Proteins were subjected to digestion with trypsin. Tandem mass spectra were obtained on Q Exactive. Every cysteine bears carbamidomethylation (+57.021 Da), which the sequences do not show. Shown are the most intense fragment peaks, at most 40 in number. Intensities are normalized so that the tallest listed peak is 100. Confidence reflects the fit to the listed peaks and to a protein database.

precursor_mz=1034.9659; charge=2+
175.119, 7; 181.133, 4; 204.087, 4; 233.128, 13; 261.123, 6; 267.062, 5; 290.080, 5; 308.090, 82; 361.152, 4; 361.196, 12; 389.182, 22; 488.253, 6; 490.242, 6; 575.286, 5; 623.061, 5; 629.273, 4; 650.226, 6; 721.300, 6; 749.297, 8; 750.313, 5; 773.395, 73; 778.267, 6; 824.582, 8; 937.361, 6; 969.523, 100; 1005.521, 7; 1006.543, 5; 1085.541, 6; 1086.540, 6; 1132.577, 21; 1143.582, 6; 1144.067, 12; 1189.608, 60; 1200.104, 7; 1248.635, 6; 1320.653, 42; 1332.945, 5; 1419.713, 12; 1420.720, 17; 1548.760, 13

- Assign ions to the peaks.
  * 175.119 = y1
* 233.128 = int. YP-CO
* 261.123 = int. YP
* 290.080 = int. CE
* 361.152 = b4
* 361.196 = y2
* 490.242 = y3
* 650.226 = b6
* 721.300 = a7
* 749.297 = b7
* 773.395 = y6
* 937.361 = b9
* 969.523 = y8
* 1132.577 = y9
* 1189.608 = y10
* 1320.653 = y11
* 1419.713 = y12
* 1420.720 = y12 isotope
* 1548.760 = y13

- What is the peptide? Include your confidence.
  {"AAMSCEVMGYPVPSVEWR": 0.99}

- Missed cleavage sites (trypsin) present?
  No, none.